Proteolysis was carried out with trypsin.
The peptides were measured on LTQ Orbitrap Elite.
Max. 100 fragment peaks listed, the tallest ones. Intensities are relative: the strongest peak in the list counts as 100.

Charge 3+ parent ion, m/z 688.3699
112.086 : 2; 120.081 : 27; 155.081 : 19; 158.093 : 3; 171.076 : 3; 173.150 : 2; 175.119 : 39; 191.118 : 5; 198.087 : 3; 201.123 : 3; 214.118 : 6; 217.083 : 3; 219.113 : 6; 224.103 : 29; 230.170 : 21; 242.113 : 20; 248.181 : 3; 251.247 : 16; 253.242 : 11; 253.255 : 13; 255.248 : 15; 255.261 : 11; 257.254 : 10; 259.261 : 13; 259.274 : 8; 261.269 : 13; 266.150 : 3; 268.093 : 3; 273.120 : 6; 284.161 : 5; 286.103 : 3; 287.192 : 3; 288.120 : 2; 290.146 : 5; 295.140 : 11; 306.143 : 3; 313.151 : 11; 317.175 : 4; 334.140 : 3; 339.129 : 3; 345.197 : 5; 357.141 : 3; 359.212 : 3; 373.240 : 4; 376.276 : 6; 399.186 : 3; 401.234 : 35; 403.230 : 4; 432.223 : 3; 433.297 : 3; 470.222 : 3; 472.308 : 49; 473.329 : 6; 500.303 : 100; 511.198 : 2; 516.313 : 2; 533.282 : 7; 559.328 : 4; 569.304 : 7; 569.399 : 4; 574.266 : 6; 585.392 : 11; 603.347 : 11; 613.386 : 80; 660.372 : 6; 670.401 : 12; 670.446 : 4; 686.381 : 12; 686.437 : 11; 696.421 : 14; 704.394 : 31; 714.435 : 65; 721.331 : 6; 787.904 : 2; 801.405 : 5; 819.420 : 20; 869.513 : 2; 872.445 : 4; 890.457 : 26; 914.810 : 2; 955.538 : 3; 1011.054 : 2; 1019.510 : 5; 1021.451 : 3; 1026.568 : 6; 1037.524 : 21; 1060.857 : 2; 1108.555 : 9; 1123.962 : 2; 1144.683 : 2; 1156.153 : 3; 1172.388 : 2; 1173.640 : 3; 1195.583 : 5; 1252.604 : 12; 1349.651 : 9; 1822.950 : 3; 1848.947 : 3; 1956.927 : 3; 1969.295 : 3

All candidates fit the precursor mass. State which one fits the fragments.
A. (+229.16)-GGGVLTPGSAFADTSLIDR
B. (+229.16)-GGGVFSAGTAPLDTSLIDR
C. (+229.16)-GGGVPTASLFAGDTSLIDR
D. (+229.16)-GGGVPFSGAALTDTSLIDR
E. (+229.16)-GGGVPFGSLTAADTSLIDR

Choice A, (+229.16)-GGGVLTPGSAFADTSLIDR.

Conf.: 0.99
Fragment annotation: 112.086: immonium R-NH3; 120.081: immonium F; 155.081: int PG; 158.093: y1-NH3; 175.119: y1; 191.118: int AF-CO; 201.123: int SL; 214.118: int GGV; 217.083: int DT; 219.113: int AF; 224.103: int PGS-H2O; 230.170: intact tag; 242.113: int PGS; 273.120: y2-NH3; 287.192: b1; 288.120: int ADT; 290.146: y2; 306.143: int SAF; 313.151: int PGSA; 334.140: int FAD; 373.240: a3; 401.234: b3; 403.230: y3; 472.308: a4; 500.303: b4; 516.313: y4; 585.392: a5; 603.347: y5; 613.386: b5; 686.381: y6-H2O; 686.437: a6; 696.421: b6-H2O; 704.394: y6; 714.435: b6; 801.405: y7-H2O; 819.420: y7; 872.445: y8-H2O; 890.457: y8; 955.538: b9; 1019.510: y9-H2O; 1026.568: b10; 1037.524: y9; 1108.555: y10; 1173.640: b11; 1195.583: y11; 1252.604: y12